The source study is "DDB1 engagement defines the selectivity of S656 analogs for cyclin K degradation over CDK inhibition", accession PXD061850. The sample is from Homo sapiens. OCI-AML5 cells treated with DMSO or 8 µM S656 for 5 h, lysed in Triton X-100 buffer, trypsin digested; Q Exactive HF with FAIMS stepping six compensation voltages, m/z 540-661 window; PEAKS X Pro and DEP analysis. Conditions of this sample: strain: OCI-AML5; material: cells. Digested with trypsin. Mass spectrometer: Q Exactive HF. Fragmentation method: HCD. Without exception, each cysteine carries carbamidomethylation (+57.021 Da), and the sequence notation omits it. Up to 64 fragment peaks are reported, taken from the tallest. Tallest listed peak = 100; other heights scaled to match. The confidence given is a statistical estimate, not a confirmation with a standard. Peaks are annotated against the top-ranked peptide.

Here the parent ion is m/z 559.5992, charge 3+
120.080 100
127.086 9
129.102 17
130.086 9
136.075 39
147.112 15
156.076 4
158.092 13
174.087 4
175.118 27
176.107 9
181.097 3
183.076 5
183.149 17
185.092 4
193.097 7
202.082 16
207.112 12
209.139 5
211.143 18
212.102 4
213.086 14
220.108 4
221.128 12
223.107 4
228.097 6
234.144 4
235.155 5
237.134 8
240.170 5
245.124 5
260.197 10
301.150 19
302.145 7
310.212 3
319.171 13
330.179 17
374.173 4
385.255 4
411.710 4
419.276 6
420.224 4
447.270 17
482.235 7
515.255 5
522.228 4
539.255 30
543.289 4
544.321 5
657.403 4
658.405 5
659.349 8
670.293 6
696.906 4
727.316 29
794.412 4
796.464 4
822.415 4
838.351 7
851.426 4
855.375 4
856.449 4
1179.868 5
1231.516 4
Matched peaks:
  136.075 Imm-Y
  158.092 y1-NH3
  175.118 y1
  183.149 a2
  185.092 int. PD-CO
  209.139 int. VH-CO
  211.143 b2
  213.086 int. PD
  237.134 int. VH
  245.124 y2-NH3
  302.145 y3-NH3
  310.212 b3
  319.171 y3
  330.179 b6^2
  411.710 b7^2
  419.276 a4
  447.270 b4
  482.235 y4
  522.228 y5-NH3
  539.255 y5
  544.321 b5
  659.349 b6
  670.293 y6
  727.316 y7
  794.412 a7
  822.415 b7
  838.351 y8-NH3
  855.375 y8
Best hit: (+26)-IAVHPDYQGMGYGSR
Estimated confidence: 85%
Modified residues: an acetaldehyde adduct on the N-terminus; Theoretical neutral mass: 1675.7777 Da; Explained intensity: 49%; Backbone bonds with an ion: 12 of 14; Protein match: RNA cytidine acetyltransferase (NAT10, Q9H0A0); Residues: 629-643